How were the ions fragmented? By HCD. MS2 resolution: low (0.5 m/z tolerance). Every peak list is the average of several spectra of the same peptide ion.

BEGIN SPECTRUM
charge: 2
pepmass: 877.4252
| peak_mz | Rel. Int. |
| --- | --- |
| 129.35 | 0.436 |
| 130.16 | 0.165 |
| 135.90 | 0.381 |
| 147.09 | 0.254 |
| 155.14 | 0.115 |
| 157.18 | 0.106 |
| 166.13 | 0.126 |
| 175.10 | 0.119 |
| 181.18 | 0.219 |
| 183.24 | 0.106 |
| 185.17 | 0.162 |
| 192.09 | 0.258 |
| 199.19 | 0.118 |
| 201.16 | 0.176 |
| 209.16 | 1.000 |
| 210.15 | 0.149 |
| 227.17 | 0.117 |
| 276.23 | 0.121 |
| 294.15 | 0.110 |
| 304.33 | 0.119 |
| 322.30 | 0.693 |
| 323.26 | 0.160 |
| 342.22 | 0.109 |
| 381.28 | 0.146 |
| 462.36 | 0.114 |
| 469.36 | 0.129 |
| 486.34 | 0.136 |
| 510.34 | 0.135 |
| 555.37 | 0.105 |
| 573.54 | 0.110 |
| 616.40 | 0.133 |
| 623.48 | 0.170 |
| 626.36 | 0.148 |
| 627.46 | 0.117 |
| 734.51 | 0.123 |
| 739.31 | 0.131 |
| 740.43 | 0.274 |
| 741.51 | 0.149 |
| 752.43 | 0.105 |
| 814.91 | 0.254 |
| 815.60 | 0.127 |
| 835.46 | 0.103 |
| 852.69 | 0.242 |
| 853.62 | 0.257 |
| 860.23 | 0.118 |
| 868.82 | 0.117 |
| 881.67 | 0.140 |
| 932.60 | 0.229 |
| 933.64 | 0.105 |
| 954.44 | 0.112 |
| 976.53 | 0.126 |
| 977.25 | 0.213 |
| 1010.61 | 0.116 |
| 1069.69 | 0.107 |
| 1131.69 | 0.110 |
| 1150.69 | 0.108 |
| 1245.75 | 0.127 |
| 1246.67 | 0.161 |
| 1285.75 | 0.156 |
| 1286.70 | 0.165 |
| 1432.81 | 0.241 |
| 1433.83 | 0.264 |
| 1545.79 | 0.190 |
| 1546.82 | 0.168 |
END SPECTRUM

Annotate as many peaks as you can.
m/z 147.09: y1+
m/z 381.28: y3+
m/z 510.34: y4+
m/z 623.48: y5+
m/z 752.43: y6+
m/z 881.67: y7+
m/z 1010.61: y8+
m/z 1285.75: y10+
m/z 1432.81: y11+
m/z 1545.79: y12+
m/z 209.16: b2+
m/z 322.30: b3+
m/z 469.36: b4+
m/z 616.40: b5+
m/z 1131.69: b9+
m/z 129.35: y1-H2O+
m/z 276.23: y2-H2O+
m/z 734.51: y6-H2O+
m/z 304.33: b3-H2O+
m/z 181.18: a2+
m/z 294.15: y2+ or a3+
m/z 868.82: prec-H2O++
m/z 1433.83: y11+ isotope
m/z 1546.82: y12+ isotope

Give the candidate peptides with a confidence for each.
AHLFFQEEELESFK 0.99

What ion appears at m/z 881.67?
The signal at m/z 881.67 is annotated y7+: the last 7 residues (EELESFK), charge 1+.

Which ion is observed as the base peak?
The annotation at m/z 209.16 is b2+, which stands for the first 2 residues (AH), charge 1+.